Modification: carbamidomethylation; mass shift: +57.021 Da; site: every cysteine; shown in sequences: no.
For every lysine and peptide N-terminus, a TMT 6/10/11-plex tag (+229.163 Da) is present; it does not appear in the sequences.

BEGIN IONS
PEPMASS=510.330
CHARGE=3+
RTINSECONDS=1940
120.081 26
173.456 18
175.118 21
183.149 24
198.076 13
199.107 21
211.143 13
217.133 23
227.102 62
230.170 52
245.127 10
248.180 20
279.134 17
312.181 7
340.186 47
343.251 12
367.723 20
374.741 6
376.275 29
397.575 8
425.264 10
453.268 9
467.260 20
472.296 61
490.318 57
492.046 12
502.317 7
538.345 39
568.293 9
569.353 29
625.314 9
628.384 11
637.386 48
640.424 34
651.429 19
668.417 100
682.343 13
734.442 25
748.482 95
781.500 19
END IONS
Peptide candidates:
* LEPVIPILLHR	very high, 99%
Calculated monoisotopic mass: 1527.9704 Da
Share of listed intensity explained: 47%
Bond coverage: 10 of 10
Observed mass: 1527.968 Da
Fragment ions:
  175.118 y1
  230.170 intact tag
  312.181 y2
  343.251 b1
  374.741 y6^2
  425.264 y3
  472.296 b2
  538.345 y4
  569.353 b3
  640.424 a4
  651.429 y5
  668.417 b4
  748.482 y6
  781.500 b5

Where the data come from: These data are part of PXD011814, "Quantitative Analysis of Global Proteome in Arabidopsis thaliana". Sample from Arabidopsis thaliana. Sample conditions: material: seedling. The peptides come from proteins digested with trypsin. Peptides were fragmented with HCD and the spectra were recorded on Q Exactive.